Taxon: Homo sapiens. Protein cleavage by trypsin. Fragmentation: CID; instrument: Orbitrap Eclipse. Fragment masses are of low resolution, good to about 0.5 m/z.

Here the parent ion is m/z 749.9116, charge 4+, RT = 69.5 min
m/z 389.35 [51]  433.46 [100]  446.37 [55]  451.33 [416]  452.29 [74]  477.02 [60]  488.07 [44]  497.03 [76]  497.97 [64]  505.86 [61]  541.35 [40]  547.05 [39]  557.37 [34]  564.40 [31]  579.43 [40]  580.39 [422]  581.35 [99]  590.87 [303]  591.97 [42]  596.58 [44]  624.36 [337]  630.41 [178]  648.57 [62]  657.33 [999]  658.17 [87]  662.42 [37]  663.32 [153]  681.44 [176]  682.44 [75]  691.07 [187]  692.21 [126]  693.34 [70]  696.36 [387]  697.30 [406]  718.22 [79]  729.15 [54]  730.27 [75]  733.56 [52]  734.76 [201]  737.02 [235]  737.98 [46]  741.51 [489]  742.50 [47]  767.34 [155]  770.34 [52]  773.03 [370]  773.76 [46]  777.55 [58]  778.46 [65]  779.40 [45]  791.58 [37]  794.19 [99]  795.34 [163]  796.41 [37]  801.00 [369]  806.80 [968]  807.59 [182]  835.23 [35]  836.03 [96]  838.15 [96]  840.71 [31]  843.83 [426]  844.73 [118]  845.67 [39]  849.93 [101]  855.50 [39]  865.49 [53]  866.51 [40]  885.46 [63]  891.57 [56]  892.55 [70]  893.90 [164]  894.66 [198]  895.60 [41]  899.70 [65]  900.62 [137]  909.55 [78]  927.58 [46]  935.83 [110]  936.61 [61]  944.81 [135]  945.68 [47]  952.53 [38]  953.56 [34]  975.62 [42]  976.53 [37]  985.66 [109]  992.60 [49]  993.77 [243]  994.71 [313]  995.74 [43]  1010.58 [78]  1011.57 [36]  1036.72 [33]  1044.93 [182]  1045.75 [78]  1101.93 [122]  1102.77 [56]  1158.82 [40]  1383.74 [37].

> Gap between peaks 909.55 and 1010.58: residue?
Taking the difference yields 101.03, in agreement with threonine (T), residue mass 101.05.

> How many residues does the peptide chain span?
Residues: 21.

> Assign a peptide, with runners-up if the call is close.
(tmtpro)-EIYFHGEPIPVTVTVTNNTEK(tmtpro)
Chance of being right: 0.99
Other possibilities: -

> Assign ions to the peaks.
[(451.33, "y1"), (580.39, "y2"), (681.44, "y3"), (909.55, "y5"), (1010.58, "y6"), (590.87, "b7++"), (696.36, "b9++"), (794.19, "b11++"), (893.90, "b13++"), (944.81, "b14++"), (1044.93, "b16++"), (1101.93, "b17++"), (1158.82, "b18++"), (663.32, "y3-H2O"), (778.46, "y4-NH3"), (992.60, "y6-H2O"), (452.29, "y1 M+1"), (581.35, "y2 M+1"), (1011.57, "y6 M+1")]